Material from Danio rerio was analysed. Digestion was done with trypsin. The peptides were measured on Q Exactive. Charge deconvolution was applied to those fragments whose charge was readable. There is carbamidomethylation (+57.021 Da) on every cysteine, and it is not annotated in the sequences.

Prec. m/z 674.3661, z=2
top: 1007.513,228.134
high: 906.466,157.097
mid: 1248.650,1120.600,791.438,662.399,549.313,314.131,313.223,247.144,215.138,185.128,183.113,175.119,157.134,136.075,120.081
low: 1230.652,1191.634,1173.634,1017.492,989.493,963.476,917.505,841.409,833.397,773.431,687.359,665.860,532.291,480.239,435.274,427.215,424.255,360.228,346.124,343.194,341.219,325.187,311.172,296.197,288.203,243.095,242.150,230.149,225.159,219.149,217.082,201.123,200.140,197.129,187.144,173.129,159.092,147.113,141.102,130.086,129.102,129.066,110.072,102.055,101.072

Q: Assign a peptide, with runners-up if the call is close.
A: VGALTDEINFLR
How sure: 99%

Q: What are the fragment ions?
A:
- int GA-CO, 101.072
- imm E, 102.055
- imm F, 120.081
- int GA, 129.066
- a2, 129.102
- b2, 157.097
- int AL-CO, 157.134
- y1, 175.119
- int AL, 185.128
- int LT-CO, 187.144
- int LT-H2O, 197.129
- a3, 200.140
- int LT, 215.138
- int TD, 217.082
- b3, 228.134
- int GAL, 242.150
- y2, 288.203
- a4, 313.223
- b4, 341.219
- int TDE, 346.124
- b5-H2O, 424.255
- y3, 435.274
- y4-NH3, 532.291
- y4, 549.313
- y5, 662.399
- prec-NH3²⁺, 665.860
- y6-H2O, 773.431
- y6, 791.438
- y7, 906.466
- y8-H2O, 989.493
- y8, 1007.513
- y9, 1120.600
- b11, 1173.634
- y10, 1191.634
- y11-H2O, 1230.652
- y11, 1248.650

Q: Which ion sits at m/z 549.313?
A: The identity of the m/z 549.313 peak is y4: the last 4 residues (NFLR), charge 1+.

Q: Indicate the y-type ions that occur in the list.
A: y1, y2, y3, y4, y5, y6, y7, y8, y9, y10 and y11.

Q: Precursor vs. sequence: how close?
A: Compared with the calculated m/z (674.3670), the error amounts to -1.3 ppm.

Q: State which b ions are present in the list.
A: b2, b3, b4 and b11.